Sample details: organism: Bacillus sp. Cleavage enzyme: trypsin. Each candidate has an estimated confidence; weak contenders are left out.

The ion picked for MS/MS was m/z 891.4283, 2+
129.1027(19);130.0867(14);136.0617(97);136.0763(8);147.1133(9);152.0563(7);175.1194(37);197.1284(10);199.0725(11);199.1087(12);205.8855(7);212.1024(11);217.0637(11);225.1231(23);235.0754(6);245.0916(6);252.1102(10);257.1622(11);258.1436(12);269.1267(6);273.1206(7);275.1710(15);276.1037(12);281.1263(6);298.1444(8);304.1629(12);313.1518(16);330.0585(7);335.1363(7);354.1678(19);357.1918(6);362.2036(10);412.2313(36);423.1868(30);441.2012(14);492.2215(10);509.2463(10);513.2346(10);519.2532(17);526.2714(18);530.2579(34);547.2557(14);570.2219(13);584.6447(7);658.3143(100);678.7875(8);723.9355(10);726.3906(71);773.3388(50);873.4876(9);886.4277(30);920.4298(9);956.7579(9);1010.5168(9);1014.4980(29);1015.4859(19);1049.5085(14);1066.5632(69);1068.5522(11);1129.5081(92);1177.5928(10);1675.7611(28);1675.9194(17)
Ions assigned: 147.1133 y1 +K, 275.1710 y2 +Q, 412.2313 y3 +H, 526.2714 y4 +N, 726.3906 y6 +TV, 1066.5632 y10, 225.1231 b2 +[Gln->pyro-Glu]-QL, 354.1678 b3 +E, 441.2012 b4 +S, 129.1027 y1-H2O, 130.0867 y1-NH3, 257.1622 y2-H2O, 258.1436 y2-NH3, 509.2463 y4-NH3, 1177.5928 y11-NH3, 423.1868 b4-H2O, 570.2219 b5-H2O, 197.1284 a2
Top hit: [Gln->pyro-Glu]-QLESM[Oxidation]QGPSVTVNHQK
ID confidence: very strong, 99%
Chemical formula: C74H120N22O27S | Calculated monoisotopic mass: 1780.8414 Da | Mass error: +0.4 ppm | Matched intensity: 32% | Backbone bonds with an ion: 9 of 15 | Residues the ladder does not order: Q1-L2, M5-Q6, G7-V10, T11-V12